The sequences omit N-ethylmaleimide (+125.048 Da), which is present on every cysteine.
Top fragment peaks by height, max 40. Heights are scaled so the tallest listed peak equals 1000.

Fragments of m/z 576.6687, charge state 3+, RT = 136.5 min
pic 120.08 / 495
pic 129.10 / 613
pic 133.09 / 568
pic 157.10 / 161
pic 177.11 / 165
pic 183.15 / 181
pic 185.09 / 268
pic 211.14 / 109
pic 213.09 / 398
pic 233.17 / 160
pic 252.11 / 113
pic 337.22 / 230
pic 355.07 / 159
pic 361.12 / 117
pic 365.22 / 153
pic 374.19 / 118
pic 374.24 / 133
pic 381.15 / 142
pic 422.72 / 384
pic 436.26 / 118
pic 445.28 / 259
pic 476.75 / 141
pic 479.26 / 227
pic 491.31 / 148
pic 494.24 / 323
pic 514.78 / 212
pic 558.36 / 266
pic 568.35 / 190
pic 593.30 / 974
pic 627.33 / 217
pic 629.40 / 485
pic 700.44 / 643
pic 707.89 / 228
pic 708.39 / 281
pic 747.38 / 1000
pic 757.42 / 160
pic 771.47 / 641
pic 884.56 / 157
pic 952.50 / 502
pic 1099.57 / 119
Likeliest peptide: NHELVPGPLAAAIANLK
Certainty: 99%
Chemical formula: C78H130N22O22
Theoretical neutral mass: 1726.9730 Da
Annotation: 129.10 [y1-H2O] | 183.15 [internal-PL-CO] | 211.14 [internal-PL] | 252.11 [b2] | 365.22 [internal-PGPL] | 374.19 [b7++] | 374.24 [y3] | 381.15 [b3] | 422.72 [b8++] | 436.26 [internal-PGPLA] | 445.28 [y4] | 479.26 [b9++] | 491.31 [y10++] | 494.24 [b4] | 514.78 [b10++] | 558.36 [y5] | 568.35 [y12++] | 593.30 [b5] | 629.40 [y6] | 700.44 [y7] | 747.38 [b7] | 771.47 [y8] | 884.56 [y9]

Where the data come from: The material is from Drosophila melanogaster. Sample details: strain: S2R+; material: cells; silac mix: Hakai knockdown (heavy) vs lacZ control knockdown (light), forward. Proteins were digested with trypsin. Which instrument and fragmentation? Q Exactive Plus and HCD.